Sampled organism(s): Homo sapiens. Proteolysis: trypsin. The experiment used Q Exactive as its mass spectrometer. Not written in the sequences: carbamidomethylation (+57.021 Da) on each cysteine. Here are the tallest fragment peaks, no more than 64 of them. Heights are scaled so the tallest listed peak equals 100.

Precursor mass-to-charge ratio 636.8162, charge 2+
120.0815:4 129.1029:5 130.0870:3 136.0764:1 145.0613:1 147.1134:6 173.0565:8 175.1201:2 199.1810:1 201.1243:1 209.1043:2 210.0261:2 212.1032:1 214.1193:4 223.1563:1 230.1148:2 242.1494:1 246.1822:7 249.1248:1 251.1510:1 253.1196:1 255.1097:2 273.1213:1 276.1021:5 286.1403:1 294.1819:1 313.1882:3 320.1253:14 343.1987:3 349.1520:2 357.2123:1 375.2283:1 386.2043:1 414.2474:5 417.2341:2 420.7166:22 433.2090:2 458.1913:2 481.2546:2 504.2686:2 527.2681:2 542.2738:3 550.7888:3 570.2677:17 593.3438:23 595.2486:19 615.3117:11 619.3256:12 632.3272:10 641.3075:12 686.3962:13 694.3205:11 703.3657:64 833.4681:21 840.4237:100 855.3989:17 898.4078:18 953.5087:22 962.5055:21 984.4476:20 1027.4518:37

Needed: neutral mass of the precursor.
It is 1271.618 Da, since (m/z − 1.00728) × 2 gives that value.

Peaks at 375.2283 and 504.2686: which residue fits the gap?
Delta = 129.0403; match: glutamate (E) (residue mass 129.0426).

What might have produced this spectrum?
[+43.0058]-EFLHAQEEVK, high

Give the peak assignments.
120.0815	imm(F)
129.1029	y1-H2O+
130.0870	y1-NH3+
145.0613	a1+
147.1134	y1+
173.0565	b1+
209.1043	internal-HA
223.1563	internal-LH-CO
246.1822	y2+
251.1510	internal-LH
320.1253	b2+
357.2123	y3-H2O+
375.2283	y3+
420.7166	y7++
433.2090	b3+
458.1913	internal-AQEE
504.2686	y4+
542.2738	y9-NH3++
550.7888	y9++
570.2677	b4+
632.3272	y5+
641.3075	b5+
703.3657	y6+
840.4237	y7+
898.4078	b7+
953.5087	y8+
1027.4518	b8+

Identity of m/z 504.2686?
At m/z 504.2686: y4+, corresponding to the last 4 residues (EEVK), charge 1+.